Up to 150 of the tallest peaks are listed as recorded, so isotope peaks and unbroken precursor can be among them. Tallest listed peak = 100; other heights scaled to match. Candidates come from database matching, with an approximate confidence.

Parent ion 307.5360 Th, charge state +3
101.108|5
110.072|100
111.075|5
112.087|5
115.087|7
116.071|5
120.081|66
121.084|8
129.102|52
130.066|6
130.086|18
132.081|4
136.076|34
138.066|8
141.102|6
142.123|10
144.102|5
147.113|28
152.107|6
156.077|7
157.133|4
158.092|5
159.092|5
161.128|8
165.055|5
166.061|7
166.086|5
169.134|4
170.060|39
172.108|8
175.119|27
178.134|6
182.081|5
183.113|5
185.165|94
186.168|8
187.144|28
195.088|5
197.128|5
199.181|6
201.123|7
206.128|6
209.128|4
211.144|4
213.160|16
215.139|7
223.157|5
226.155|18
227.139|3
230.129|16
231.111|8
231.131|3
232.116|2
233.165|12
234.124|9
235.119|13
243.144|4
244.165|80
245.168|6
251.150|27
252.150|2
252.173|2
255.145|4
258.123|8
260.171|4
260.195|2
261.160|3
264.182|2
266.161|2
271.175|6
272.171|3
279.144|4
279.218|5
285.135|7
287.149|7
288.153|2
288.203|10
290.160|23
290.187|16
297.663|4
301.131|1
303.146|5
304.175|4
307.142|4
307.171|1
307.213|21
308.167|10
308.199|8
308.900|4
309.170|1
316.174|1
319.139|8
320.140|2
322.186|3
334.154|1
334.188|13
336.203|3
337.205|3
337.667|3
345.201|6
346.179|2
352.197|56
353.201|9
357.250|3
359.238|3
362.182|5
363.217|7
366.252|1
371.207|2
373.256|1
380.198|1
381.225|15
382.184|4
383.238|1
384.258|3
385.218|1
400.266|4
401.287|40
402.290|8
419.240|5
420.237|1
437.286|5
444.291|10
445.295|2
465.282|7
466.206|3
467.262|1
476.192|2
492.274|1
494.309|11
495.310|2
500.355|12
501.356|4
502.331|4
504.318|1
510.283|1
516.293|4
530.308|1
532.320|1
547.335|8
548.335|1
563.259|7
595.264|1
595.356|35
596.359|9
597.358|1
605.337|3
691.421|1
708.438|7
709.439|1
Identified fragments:
- 101.108: imm. K
- 110.072: imm. H
- 111.075: imm. H isotope
- 129.102: y1-H2O
- 130.086: y1-NH3
- 147.113: y1
- 185.165: a2
- 186.168: a2 isotope
- 213.160: b2
- 226.155: y2-H2O
- 227.139: y2-NH3
- 244.165: y2
- 245.168: y2 isotope
- 334.188: int TLH-H2O
- 352.197: int TLH
- 353.201: int TLH isotope
- 363.217: y3-H2O
- 381.225: y3
- 465.282: int LTLH
- 494.309: y4
- 495.310: y4 isotope
- 595.356: y5
- 596.359: y5 isotope
- 597.358: y5 2nd isotope
- 691.421: y6-NH3
- 708.438: y6
- 709.439: y6 isotope
Top candidate: LVLTLHPK - 99%
Elemental formula: C44H77N11O10; Error: +0.7 ppm; Intensity explained: 42%; Cleavages seen: 6 of 7; Source protein: RNA helicase (NCU06318, Q7SAB3); Organism: Neurospora crassa; Observed mass: 919.586 Da; Order not shown by the fragments: L1-V2

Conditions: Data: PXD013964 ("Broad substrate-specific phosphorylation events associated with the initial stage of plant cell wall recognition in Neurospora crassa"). This sample is of Neurospora crassa origin. Conditions of this sample: strain: FGSC 2489; genotype: wild type; medium: Vogel's salts, pre-grown on 2% sucrose; treatment: glucomannodextrins; dose: 2 mM; time: 2 minute. The enzyme used for digestion was trypsin. The instrument used was Q Exactive.